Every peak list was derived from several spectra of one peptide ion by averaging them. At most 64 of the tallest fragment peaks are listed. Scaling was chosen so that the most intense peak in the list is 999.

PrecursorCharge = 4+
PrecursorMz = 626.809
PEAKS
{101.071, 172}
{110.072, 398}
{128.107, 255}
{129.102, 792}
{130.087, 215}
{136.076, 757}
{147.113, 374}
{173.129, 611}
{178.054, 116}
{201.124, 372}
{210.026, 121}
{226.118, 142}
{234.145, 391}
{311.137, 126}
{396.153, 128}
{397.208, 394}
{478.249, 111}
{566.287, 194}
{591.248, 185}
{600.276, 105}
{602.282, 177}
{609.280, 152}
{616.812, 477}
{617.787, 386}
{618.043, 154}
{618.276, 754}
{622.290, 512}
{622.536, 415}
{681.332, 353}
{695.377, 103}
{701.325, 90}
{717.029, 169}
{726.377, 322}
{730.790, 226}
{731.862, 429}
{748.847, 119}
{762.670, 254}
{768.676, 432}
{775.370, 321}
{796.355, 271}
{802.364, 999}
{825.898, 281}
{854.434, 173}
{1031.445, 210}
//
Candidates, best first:
#1 Q[Gln->pyro-Glu]GTSGAKIQTSTETGNQHKYQTR (confidence 0.90)
Elemental formula: C103H166N34O39; Theoretical neutral mass: 2503.2051 Da; Share of listed intensity explained: 31%; Backbone bonds with an ion: 8 of 22; From protein: TraT complement resistance protein (traT, P13979); Protein positions: 191-213; Organism: Escherichia coli; Residues whose order the peaks leave open: Q1-I8, G15-H18, K19-R23
Matched peaks:
* 101.071 = imm. Q
* 110.072 = imm. H
* 136.076 = imm. Y
* 396.153 = b5-H2O+
* 478.249 = b10++
* 566.287 = y9++
* 616.812 = y10++
* 681.332 = y11++
* 695.377 = y5+
* 726.377 = b8+
* 731.862 = y12++
* 775.370 = y13++
* 825.898 = y14++
* 854.434 = b9+

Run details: Derived from Escherichia coli. Fragment ions were generated by HCD.